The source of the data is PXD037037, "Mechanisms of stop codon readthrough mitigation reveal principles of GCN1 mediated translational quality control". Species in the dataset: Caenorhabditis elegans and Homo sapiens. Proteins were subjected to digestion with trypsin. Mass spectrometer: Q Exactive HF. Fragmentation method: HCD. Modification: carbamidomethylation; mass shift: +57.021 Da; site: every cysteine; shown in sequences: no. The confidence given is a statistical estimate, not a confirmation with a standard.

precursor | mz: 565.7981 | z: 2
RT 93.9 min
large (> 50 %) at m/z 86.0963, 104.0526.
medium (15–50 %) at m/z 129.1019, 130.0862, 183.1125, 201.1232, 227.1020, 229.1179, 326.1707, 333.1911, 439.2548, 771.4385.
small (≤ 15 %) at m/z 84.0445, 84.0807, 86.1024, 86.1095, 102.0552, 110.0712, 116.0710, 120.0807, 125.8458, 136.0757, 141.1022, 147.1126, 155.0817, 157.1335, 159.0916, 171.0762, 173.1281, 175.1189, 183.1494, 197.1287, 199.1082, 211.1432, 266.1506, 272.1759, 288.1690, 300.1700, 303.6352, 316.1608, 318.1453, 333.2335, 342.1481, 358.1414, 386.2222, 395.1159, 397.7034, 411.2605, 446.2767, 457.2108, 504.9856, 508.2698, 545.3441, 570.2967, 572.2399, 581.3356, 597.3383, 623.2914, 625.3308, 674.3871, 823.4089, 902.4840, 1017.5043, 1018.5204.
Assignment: LDMPEVLWK (secure)
Mods: none; Mass error: -2.2 ppm; Intensity explained: 80%; Bonds covered: 8 of 8; Protein: Crooked neck-like protein 1 (CRNKL1, Q9BZJ0); Location: 672-680; Residues whose order the peaks leave open: none
Annotation:
* 84.0445 = immonium E-H2O
* 84.0807 = immonium K-NH3
* 86.0963 = immonium L/I
* 102.0552 = immonium E
* 104.0526 = immonium M
* 129.1019 = y1-H2O
* 130.0862 = y1-NH3
* 147.1126 = y1
* 159.0916 = immonium W
* 199.1082 = int PE-CO
* 201.1232 = a2
* 227.1020 = int PE
* 229.1179 = b2
* 272.1759 = int LW-CO
* 300.1700 = int LW
* 326.1707 = int PEV
* 333.1911 = y2
* 342.1481 = b3-H2O
* 358.1414 = int MPE
* 386.2222 = y6++
* 439.2548 = int PEVL
* 446.2767 = y3
* 457.2108 = b4
* 545.3441 = y4
* 625.3308 = int PEVLW
* 674.3871 = y5
* 771.4385 = y6
* 902.4840 = y7
* 1017.5043 = y8